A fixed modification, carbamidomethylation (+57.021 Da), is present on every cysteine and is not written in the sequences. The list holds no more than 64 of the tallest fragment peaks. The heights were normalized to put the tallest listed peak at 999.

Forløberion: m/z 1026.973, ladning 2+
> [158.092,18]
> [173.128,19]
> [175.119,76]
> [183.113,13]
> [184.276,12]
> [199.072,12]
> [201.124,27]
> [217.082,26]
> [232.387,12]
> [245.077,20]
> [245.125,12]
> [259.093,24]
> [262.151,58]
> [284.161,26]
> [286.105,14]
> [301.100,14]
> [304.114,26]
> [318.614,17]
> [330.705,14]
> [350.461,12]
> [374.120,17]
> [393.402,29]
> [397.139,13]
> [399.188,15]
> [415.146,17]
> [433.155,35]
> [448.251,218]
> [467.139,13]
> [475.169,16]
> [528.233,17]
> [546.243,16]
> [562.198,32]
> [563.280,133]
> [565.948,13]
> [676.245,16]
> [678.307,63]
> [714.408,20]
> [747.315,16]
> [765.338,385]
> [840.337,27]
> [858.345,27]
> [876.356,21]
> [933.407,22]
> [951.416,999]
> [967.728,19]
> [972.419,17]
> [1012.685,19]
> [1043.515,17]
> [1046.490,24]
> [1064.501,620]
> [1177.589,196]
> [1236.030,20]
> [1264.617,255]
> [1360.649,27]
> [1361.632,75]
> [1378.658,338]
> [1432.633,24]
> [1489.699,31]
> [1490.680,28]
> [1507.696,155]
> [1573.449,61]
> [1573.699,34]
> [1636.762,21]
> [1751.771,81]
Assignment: ISTDEENSLIWSDDSVSR
Match confidence: 99%
Monoisotopic mass: 2051.9284 Da
Explained intensity: 89%
Cleavages seen: 14 of 17
From protein: Putative centaurin alpha (A0A3Q0KKI3)
Position in protein: 60-77
Precursor neutral mass: 2051.931 Da
Residues whose order the peaks leave open: I1-S2, D4-E5, S15-V16
Peak identities: 158.092 [y1-NH3+], 173.128 [a2+], 175.119 [y1+], 183.113 [b2-H2O+], 199.072 [internal-TD-H2O], 201.124 [b2+], 217.082 [internal-TD], 245.077 [internal-DE], 245.125 [y2-NH3+], 259.093 [internal-EE], 262.151 [y2+], 284.161 [b3-H2O+], 286.105 [internal-STD-H2O], 304.114 [internal-STD], 374.120 [internal-DEE], 399.188 [b4-H2O+], 433.155 [internal-STDE], 448.251 [y4+], 475.169 [internal-TDEE], 528.233 [b5-H2O+], 546.243 [b5+], 563.280 [y5+], 678.307 [y6+], 765.338 [y7+], 858.345 [b8-H2O+], 876.356 [b8+], 933.407 [y8-H2O+], 951.416 [y8+], 972.419 [b9-NH3+], 1046.490 [y9-H2O+], 1064.501 [y9+], 1177.589 [y10+], 1264.617 [y11+], 1360.649 [y12-H2O+], 1361.632 [y12-NH3+], 1378.658 [y12+], 1489.699 [y13-H2O+], 1507.696 [y13+], 1751.771 [y15+]

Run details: The material is from Schistosoma mansoni. Digestion: trypsin.